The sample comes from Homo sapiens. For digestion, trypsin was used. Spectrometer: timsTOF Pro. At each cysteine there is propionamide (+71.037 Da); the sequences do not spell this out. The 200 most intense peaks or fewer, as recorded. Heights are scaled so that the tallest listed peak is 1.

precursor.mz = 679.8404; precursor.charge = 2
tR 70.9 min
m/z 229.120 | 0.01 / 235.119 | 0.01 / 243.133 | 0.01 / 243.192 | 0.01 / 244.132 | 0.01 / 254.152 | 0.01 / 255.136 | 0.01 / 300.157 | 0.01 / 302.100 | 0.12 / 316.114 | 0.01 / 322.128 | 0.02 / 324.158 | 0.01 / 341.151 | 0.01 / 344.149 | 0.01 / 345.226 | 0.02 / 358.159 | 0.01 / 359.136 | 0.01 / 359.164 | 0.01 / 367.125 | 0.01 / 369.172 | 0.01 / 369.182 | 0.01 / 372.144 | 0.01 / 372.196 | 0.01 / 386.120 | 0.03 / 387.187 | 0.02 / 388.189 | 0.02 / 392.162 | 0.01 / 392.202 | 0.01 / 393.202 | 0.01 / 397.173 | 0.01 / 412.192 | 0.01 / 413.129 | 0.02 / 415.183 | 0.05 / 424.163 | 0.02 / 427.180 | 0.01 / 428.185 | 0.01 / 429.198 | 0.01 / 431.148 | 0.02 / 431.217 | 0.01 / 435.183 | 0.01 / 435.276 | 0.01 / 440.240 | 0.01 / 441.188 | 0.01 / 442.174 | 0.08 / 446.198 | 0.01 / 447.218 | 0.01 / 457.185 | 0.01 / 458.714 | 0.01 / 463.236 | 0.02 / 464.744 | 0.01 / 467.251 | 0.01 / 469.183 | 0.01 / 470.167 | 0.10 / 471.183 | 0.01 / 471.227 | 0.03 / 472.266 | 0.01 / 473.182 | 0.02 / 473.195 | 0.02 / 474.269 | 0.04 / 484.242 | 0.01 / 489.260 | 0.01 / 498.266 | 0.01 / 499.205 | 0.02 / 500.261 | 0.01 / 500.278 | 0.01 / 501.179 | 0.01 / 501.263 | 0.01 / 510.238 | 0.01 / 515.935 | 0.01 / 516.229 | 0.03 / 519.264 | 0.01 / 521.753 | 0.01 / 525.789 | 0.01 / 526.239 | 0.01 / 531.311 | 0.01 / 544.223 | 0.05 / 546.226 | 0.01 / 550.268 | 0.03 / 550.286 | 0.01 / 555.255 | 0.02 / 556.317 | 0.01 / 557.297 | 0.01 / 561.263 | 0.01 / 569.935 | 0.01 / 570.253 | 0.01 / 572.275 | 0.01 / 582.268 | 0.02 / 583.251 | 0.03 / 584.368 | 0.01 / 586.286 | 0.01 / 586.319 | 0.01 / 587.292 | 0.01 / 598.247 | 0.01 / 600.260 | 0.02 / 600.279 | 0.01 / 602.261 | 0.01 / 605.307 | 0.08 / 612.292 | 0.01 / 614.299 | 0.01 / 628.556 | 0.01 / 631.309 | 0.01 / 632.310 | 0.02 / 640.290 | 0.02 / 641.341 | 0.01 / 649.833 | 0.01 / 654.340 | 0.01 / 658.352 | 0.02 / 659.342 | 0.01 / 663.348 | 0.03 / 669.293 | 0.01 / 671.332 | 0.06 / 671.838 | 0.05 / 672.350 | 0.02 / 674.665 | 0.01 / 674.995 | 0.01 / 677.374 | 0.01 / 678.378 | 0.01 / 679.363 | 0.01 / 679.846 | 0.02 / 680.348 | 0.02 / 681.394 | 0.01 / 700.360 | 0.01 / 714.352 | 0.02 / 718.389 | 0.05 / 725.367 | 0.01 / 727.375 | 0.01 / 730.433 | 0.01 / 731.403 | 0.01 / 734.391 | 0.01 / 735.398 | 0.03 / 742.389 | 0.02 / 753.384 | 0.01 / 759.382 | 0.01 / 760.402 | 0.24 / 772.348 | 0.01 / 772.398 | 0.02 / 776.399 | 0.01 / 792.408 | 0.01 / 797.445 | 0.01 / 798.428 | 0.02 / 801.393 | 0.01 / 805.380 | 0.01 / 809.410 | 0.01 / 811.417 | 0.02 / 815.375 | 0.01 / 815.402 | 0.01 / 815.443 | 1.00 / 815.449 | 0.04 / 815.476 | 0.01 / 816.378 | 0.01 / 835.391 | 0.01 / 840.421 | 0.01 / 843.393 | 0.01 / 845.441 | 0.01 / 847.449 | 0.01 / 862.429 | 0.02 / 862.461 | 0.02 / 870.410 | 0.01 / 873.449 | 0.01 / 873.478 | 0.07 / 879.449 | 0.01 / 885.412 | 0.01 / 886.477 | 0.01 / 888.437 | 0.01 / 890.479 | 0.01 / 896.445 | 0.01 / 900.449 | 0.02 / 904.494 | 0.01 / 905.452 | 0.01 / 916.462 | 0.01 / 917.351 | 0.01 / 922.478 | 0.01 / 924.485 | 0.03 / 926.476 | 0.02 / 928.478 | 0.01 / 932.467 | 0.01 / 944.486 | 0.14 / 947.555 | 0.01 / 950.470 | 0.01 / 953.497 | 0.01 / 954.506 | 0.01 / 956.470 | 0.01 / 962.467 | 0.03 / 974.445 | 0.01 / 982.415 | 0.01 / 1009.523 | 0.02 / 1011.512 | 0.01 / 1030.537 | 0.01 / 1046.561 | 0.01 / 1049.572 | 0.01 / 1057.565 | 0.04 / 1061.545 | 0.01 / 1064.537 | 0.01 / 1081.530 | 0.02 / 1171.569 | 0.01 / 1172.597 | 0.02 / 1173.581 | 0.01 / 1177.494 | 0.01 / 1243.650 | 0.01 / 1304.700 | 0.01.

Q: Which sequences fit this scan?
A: ADDLEPIMELGR
Confidence: 99%

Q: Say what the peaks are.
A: 815.44 (y7), 944.49 (y8), 302.10 (b3), 605.31 (y5), 415.18 (b4), 718.39 (y6), 544.22 (b5), 1057.57 (y9), 474.27 (y4), 516.23 (a5), 471.23 (internal-EPIM), 387.19 (a4), 926.48 (y8-18), 798.43 (y7-17), 1172.60 (y10), 345.23 (y3), 587.29 (y5-18), 229.12 (internal-DL), 885.41 (b8), 358.16 (internal-DLE), 397.17 (b4-18), 300.16 (internal-ELG), 243.13 (internal-LE), 797.45 (y7-18)